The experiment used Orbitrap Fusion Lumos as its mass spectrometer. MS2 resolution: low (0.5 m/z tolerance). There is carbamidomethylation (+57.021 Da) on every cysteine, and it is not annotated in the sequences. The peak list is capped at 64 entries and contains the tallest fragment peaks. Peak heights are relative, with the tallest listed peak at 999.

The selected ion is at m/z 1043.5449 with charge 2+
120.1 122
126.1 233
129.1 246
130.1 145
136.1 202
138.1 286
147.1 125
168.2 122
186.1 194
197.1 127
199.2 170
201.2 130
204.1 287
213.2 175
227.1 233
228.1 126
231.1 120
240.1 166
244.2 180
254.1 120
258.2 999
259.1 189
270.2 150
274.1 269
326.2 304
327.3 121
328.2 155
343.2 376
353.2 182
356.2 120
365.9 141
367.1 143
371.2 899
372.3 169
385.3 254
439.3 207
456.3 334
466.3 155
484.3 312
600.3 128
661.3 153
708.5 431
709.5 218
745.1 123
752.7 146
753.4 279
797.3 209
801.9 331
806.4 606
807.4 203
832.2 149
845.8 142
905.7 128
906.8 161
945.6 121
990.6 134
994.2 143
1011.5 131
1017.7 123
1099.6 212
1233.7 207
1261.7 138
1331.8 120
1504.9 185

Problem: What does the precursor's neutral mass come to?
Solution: Computed: 2085.075 Da. Method: (m/z − 1.00728) × 2.

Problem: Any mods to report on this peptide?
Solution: Yes, report phosphorylation on S18.

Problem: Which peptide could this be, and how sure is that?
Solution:
1) TGVLLPSSPEAEVPGKLS(ph)PK (confidence 0.99)

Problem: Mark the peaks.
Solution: y1 = 147.1 | y2 = 244.2 | y7 = 806.4 | y12 = 1331.8 | y15^2 = 801.9 | b3 = 258.2 | b4 = 371.2 | b5 = 484.3 | y1-H2O = 129.1 | y2-NH3 = 227.1 | y7-H3PO4 = 708.5 | y12-H3PO4 = 1233.7 | y15-H3PO4 = 1504.9 | b3-H2O = 240.1 | b4-H2O = 353.2 | b5-H2O = 466.3 | a4 = 343.2 | a5 = 456.3 | y14^2 or y15-H3PO4^2 = 753.4 | b4 13C = 372.3

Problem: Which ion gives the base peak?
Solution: The ion b3 accounts for m/z 258.2: the first 3 residues (TGV), charge 1+.

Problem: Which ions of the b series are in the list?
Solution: b3, b4 and b5.